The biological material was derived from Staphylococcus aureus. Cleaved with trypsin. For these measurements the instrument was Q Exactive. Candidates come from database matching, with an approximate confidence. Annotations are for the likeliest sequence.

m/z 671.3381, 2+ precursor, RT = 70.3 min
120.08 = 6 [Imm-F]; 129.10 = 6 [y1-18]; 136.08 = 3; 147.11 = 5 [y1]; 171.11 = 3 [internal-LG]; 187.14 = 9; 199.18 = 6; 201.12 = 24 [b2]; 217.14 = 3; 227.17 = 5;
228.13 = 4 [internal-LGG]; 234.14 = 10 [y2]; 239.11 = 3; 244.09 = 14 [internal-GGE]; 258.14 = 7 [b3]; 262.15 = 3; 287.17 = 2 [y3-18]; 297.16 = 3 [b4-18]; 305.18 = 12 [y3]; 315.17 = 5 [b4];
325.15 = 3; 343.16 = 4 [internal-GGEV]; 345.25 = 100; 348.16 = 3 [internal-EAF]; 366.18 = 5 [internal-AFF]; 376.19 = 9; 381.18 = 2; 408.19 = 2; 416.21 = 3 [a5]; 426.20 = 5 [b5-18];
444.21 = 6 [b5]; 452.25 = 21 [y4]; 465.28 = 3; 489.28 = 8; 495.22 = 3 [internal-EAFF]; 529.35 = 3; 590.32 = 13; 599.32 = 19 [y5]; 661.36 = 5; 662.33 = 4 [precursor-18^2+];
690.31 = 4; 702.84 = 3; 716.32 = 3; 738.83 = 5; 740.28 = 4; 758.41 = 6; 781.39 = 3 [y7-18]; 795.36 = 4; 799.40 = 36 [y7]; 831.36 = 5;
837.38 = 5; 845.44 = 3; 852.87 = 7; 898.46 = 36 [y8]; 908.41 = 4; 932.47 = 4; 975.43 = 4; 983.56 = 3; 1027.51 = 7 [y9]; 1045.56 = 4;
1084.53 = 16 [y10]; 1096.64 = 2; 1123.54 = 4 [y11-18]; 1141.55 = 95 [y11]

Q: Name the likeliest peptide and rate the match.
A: SLGGEVEAFFASK
Estimated confidence: very strong